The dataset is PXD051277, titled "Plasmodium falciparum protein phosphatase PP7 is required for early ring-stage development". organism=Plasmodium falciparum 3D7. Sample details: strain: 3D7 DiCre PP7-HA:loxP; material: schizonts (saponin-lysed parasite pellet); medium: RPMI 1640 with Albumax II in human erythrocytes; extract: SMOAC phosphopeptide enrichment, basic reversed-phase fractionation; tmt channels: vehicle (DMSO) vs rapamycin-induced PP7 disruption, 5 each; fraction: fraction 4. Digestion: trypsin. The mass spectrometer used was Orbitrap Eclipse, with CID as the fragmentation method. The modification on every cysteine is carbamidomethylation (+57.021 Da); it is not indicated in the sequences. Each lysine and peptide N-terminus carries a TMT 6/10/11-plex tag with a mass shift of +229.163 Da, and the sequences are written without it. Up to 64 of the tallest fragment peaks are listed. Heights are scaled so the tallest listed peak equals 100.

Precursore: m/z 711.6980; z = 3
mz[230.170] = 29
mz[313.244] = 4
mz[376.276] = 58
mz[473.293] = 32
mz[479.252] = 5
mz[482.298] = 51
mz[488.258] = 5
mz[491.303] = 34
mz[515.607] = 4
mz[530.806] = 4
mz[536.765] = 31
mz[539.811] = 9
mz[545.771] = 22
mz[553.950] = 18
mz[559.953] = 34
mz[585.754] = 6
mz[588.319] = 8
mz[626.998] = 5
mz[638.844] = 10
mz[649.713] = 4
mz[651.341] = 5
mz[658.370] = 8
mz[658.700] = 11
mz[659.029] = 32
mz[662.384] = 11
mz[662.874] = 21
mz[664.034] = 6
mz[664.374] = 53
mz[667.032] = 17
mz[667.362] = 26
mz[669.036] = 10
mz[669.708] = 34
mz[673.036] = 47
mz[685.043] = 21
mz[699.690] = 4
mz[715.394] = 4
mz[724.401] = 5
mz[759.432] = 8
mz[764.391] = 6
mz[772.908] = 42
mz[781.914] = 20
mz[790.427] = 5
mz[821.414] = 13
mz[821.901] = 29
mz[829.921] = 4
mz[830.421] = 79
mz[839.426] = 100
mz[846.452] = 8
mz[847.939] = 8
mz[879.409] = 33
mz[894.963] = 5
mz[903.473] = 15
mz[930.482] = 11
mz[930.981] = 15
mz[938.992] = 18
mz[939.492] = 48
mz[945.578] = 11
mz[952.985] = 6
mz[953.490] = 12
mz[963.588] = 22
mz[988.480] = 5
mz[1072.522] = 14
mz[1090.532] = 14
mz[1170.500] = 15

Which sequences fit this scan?
NSTARS[Phospho]EDKDDK 0.95

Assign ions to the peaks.
376.276  y1
491.303  y2
963.588  y4
482.298  y4 2+
539.811  y5 2+
759.432  b5
1170.500  b8
585.754  b8 2+
821.901  b10 2+
879.409  b11 2+
473.293  y2-H2O
588.319  y3-H2O
945.578  y4-H2O
530.806  y5-H2O 2+
638.844  y7-H3PO4 2+
846.452  y11-H3PO4 2+
479.252  b7-H3PO4 2+
1072.522  b8-H3PO4
536.765  b8-H3PO4 2+
715.394  b9-H3PO4 2+
772.908  b10-H3PO4 2+
830.421  b11-H3PO4 2+
230.170  cleaved tag